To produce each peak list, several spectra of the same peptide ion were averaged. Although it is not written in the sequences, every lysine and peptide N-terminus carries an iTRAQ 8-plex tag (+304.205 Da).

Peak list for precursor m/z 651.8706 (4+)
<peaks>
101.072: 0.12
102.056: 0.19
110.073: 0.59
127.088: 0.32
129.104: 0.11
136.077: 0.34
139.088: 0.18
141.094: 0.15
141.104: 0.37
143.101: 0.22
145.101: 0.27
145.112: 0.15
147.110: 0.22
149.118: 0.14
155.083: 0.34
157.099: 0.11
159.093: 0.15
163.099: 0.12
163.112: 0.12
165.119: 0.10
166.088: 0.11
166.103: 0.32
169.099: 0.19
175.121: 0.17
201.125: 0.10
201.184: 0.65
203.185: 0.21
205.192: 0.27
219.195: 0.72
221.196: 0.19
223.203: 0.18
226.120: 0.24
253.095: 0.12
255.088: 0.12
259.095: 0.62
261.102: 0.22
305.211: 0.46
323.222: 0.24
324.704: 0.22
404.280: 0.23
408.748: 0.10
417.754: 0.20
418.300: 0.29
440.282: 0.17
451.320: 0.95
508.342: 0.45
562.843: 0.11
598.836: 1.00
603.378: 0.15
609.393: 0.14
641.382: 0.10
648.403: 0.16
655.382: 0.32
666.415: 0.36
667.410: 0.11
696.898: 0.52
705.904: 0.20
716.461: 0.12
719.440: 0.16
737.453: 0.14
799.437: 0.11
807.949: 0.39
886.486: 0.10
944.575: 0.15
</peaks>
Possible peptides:
- IANILDHDITFGVGPAGTGK (confidence 99%)
Mods: only the fixed ones; Molecular formula: C103[13C]14H190N30[15N]2O34; Monoisotopic mass: 2603.4533 Da; From protein: PhoH-like protein (ybeZ, P0A9K3); Protein positions: 129-148; Organism: Escherichia coli; Residues whose order the peaks leave open: A2-N3, L5-D6, H7-D8, F11-G12, V13-G14
Marked peaks: 110.073: Imm-H | 127.088: internal GP-CO | 129.104: internal GV-CO | 141.104: internal PA-CO | 155.083: internal GP | 157.099: internal GV | 169.099: internal PA | 226.120: internal GPA | 253.095: internal DH | 305.211: whole tag | 324.704: y4-H2O²⁺ | 408.748: y6-H2O²⁺ | 417.754: y6²⁺ | 418.300: b1 | 451.320: y1 | 508.342: y2 | 598.836: b8²⁺ | 603.378: b3 | 609.393: y3 | 648.403: y4-H2O | 655.382: b9²⁺ | 666.415: y4 | 667.410: y4 M+1 | 696.898: b10-H2O²⁺ | 705.904: b10²⁺ | 716.461: b4 | 719.440: y5-H2O | 737.453: y5 | 799.437: b12-NH3²⁺ | 807.949: b12²⁺ | 944.575: b6

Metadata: The sample is from Escherichia coli. Fragmentation: HCD.